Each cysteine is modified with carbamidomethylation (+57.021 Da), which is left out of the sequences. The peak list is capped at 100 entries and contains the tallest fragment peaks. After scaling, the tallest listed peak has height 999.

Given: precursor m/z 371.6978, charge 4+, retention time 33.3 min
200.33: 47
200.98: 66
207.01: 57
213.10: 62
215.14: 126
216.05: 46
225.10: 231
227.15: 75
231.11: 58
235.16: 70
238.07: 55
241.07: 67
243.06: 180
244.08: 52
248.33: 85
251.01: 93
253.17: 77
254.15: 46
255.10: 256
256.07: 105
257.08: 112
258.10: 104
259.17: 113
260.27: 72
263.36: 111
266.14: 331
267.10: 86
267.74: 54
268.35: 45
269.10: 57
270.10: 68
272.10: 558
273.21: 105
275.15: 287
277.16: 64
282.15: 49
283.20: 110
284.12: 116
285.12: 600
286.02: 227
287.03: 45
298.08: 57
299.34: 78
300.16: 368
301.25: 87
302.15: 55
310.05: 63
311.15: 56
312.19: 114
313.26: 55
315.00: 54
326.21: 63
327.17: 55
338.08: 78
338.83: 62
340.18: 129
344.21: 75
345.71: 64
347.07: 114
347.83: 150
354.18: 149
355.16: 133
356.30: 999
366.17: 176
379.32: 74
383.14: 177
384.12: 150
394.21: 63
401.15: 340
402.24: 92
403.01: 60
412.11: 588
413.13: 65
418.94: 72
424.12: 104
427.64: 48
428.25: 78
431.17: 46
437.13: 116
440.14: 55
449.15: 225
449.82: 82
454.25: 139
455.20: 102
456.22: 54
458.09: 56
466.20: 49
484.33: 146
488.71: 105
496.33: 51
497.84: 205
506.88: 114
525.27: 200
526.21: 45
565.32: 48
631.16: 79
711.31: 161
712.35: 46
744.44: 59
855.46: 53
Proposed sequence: WLTADGEWIHKK
ID confidence: 99%
Calculated monoisotopic mass: 1482.7619 Da; Precursor mass error: +0.1 ppm; Share of listed intensity explained: 36%; Backbone bonds with an ion: 8 of 11; Protein's organism: Bacillus subtilis
Fragment ions:
- 356.30: y5^2
- 412.11: y3
- 272.10: a2
- 300.16: b2
- 401.15: b3
- 275.15: y2
- 449.15: y7^2
- 525.27: y4
- 383.14: b3-H2O
- 711.31: y5
- 506.88: y8^2
- 263.36: y4^2
- 402.24: b3 isotope
- 413.13: y3 isotope
- 394.21: y3-H2O
- 282.15: b2-H2O
- 712.35: y5 isotope
- 526.21: y4 isotope

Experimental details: Sample organism: Bacillus subtilis subsp. subtilis NCIB 3610 = ATCC 6051 = DSM 10. Proteolysis: trypsin. The data were collected using HCD fragmentation. MS2 resolution: low (0.5 m/z tolerance).